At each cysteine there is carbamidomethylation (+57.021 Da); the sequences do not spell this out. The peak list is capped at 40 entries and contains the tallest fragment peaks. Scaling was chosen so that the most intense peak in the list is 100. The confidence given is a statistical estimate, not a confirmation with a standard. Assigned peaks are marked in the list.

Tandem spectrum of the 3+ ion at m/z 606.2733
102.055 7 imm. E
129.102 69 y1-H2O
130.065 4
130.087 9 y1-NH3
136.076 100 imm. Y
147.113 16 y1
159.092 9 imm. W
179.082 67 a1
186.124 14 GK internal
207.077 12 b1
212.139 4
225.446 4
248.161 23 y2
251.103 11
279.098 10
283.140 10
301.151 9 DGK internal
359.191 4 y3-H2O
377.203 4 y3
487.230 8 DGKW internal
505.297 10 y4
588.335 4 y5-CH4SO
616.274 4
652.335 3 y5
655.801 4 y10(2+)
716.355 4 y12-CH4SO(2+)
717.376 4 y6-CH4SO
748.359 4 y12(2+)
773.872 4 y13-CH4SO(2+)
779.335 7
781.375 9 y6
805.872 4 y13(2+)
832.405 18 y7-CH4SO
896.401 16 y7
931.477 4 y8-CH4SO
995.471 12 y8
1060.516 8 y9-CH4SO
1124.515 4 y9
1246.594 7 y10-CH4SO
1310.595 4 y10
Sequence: (+43.01)-YDGKWEVDEM(+15.99)KETK, 0.90
PTMs: carbamylation on the N-terminus and oxidation on M10 | Chemical formula: C78H117N19O29S | Monoisotopic mass: 1815.7985 Da | Matched intensity: 90% | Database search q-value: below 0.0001 | Protein: Calnexin (Canx, P35564) | Residues: 101-114 | Species: Mus musculus | Stretches of unproven order: G3-K4

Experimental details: In terms of species, the sample is from Mus musculus. Experimental condition: strain: NIH3T3; material: cell lysate; extract: biotinylated 20(S)-hydroxycholesterol probe pulldown. Peptides were generated by digestion with trypsin. Fragmentation was carried out by HCD.